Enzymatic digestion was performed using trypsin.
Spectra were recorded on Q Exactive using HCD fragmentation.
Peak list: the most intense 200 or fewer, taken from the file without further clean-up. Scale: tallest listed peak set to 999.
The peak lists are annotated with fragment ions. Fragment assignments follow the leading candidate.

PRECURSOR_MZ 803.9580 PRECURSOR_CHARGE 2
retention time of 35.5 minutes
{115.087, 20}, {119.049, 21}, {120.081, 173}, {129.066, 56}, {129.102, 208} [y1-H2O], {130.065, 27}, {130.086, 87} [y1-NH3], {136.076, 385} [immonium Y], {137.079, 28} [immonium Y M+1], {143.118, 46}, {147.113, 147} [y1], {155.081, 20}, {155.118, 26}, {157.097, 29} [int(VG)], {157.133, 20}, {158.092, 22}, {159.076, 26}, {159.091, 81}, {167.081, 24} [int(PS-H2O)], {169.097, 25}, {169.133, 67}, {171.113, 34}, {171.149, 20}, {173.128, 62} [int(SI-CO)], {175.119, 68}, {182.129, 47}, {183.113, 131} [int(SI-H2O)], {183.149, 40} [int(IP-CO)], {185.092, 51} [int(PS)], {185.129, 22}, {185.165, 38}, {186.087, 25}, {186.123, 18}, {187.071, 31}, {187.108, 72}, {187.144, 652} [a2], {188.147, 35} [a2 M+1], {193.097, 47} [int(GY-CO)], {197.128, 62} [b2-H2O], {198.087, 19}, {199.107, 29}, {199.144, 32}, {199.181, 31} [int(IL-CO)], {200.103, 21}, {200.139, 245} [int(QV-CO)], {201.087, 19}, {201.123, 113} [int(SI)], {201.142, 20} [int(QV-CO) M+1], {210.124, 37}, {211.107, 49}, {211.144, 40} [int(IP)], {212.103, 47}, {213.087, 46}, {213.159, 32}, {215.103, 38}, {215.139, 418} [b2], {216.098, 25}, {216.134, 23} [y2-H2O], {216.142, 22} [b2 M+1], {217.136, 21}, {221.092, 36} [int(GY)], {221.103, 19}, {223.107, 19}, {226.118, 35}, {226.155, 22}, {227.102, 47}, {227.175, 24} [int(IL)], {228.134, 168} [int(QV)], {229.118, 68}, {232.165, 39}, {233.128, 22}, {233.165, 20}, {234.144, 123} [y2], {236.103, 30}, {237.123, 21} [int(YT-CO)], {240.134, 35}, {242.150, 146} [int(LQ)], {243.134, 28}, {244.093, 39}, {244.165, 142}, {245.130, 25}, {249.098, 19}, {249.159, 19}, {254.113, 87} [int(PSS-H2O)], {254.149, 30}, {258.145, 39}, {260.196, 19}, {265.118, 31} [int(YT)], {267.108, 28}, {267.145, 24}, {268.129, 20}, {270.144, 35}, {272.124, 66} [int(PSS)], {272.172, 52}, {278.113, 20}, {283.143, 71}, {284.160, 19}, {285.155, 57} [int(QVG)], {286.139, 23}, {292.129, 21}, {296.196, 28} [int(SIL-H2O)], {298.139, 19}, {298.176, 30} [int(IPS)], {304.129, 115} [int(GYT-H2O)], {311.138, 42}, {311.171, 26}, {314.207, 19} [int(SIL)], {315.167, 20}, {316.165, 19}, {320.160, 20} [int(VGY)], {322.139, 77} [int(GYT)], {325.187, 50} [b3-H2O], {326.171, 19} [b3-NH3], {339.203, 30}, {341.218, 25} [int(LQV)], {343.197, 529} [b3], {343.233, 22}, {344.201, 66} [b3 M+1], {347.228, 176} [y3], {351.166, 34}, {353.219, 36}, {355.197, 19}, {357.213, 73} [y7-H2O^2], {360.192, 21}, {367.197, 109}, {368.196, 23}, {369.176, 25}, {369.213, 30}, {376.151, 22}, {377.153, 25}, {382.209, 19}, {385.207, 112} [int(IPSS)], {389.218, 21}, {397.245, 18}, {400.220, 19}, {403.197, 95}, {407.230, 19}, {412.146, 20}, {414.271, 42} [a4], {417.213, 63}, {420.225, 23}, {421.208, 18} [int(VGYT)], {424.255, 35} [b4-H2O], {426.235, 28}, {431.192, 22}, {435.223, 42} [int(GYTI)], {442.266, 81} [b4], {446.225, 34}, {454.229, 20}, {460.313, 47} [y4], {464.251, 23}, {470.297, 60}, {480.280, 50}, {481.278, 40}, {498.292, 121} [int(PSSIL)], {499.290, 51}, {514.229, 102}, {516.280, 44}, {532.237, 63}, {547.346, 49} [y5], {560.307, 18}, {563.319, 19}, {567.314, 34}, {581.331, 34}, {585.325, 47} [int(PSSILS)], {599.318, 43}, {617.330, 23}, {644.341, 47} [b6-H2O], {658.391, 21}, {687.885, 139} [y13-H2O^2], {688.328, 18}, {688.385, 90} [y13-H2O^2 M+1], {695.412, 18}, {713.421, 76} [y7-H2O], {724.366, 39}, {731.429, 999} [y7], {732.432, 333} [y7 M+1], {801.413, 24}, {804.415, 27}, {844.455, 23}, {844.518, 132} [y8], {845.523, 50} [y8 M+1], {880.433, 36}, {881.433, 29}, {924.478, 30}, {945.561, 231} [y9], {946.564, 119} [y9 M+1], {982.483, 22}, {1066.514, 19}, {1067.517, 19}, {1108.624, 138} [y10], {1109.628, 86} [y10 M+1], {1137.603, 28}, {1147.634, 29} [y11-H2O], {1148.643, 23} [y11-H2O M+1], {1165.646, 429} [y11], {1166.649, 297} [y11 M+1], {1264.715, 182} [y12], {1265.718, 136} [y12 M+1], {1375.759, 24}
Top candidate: TLQVGYTIPSSILSK
Assignment confidence: near certain, 99%
PTMs: none
Calculated monoisotopic mass: 1605.8978 Da
Mass error: +2.3 ppm
Bonds covered: 12 of 14
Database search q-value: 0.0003
Stretches of unproven order: T1-L2, P9-S10